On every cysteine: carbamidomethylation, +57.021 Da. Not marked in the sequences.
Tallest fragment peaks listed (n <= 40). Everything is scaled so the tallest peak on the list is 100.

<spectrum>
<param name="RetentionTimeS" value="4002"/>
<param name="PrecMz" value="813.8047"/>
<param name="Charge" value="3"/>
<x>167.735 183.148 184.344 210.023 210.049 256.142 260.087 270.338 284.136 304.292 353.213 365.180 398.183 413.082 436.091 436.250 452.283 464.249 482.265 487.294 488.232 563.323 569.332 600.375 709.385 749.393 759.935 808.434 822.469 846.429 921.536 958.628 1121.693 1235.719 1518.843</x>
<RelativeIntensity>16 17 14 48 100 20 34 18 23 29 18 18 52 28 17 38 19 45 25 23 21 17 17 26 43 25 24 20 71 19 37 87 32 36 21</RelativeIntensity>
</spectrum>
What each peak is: 958.628 y8 | 1121.693 y9 +Y | 759.935 y12²⁺ +PWN | 709.385 b8 | 822.469 b9 +I | 921.536 b10 +V | 365.180 b4-H2O | 464.249 b5-H2O | 256.142 internal PW-CO | 284.136 internal PW | 398.183 internal PWN | 452.283 internal PVGVV | 600.375 internal PLYLL
Sequences that fit:
- EPVGVVAGIVPWNYPLYLLVLK [very likely, 90%]
Mods: none; Theoretical neutral mass: 2438.3977 Da; Mass error: -2.2 ppm; Explained intensity: 45%; Cleavages seen: 5 of 21; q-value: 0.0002; Source protein: Aldehyde dehydrogenase (TGGT1_222160, S7VZX7); Location: 147-168; Species: Toxoplasma gondii; Precursor neutral mass: 2438.392 Da; Stretches of unproven order: E1-G8, P11-N13, P15-K22

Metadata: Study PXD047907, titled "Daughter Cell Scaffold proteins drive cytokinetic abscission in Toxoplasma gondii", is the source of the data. Species: Toxoplasma gondii GT1. The sample: material: tachyzoites. Proteolysis was carried out with trypsin. The mass spectrometer was Q Exactive.